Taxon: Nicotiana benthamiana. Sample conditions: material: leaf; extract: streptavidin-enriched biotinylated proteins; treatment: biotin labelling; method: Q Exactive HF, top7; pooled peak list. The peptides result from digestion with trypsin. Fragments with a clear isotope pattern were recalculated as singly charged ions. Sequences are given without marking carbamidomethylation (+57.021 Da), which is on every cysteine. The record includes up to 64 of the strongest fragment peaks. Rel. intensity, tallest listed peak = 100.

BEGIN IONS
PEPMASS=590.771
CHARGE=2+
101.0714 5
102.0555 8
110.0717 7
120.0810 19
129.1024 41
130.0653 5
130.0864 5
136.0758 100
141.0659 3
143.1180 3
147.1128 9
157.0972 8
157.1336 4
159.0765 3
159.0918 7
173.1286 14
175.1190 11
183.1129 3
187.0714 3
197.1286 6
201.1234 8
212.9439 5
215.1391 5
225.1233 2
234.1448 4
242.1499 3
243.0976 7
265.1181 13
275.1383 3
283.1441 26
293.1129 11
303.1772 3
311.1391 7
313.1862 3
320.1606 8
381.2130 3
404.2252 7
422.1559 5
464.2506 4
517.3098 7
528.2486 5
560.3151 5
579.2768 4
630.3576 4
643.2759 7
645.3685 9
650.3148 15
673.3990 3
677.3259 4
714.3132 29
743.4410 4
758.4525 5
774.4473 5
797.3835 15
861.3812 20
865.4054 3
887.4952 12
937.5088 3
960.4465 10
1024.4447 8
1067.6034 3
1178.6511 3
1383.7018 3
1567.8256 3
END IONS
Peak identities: 147.1128 (y1 +K), 234.1448 (y2 +S), 381.2130 (y3 +F), 528.2486 (y4 +M(ox)), 643.2759 (y5 +D), 714.3132 (y6 +A), 861.3812 (y7 +F), 1024.4447 (y8 +Y), 157.0972 (b2 +GV), 320.1606 (b3 +Y), 130.0864 (y1-NH3), 464.2506 (y4-CH4SO), 579.2768 (y5-CH4SO), 650.3148 (y6-CH4SO), 797.3835 (y7-CH4SO), 960.4465 (y8-CH4SO), 129.1024 (a2), 159.0765 (int. AD-CO), 187.0714 (int. AD), 283.1441 (int. YF-CO), 311.1391 (int. YF), 120.0810 (imm F), 136.0758 (imm Y)
Ranked matches:
#1 GVYFADM(ox)FSK [very high, 99%]
Mods: oxidation on M7
Molecular formula: C55H77N11O16S
Theoretical neutral mass: 1179.5270 Da
Share of listed intensity explained: 61%
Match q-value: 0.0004
Neutral mass: 1179.527 Da